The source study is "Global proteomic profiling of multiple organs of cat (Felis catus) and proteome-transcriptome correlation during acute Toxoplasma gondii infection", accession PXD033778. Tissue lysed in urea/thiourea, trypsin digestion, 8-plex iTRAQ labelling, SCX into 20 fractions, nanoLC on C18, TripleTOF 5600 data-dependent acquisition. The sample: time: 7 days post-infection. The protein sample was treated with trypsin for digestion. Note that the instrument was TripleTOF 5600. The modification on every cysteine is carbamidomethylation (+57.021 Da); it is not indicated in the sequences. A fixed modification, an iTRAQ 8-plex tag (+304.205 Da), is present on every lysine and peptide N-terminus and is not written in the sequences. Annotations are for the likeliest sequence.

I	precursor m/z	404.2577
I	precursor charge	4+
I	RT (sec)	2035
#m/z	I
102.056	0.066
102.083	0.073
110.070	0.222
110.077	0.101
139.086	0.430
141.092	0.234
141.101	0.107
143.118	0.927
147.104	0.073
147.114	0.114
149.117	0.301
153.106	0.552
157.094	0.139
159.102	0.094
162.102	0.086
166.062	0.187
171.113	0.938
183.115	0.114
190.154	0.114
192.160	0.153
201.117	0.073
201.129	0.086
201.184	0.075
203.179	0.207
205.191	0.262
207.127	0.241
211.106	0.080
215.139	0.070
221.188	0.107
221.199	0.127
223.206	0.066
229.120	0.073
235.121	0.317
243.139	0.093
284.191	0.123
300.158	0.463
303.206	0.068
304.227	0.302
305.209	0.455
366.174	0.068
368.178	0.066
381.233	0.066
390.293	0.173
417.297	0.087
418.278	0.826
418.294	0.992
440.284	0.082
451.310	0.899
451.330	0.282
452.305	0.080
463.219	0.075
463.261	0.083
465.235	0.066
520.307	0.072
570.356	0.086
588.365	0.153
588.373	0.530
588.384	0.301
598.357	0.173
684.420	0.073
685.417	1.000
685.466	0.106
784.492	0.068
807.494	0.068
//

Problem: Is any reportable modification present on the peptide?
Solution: Modifications to report: none.

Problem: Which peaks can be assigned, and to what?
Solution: {"451.310": "y1", "588.373": "y2", "685.417": "y3", "784.492": "y4", "418.294": "b1", "390.293": "a1", "110.070": "immonium H", "305.209": "cleaved tag"}

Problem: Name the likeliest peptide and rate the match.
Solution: LIGIEVPHK
Match probability: 98%

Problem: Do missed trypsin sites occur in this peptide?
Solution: Zero.

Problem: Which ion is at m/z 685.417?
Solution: At m/z 685.417 the ion is y3, which denotes the last 3 residues (PHK), charge 1+.

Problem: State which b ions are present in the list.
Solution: b1.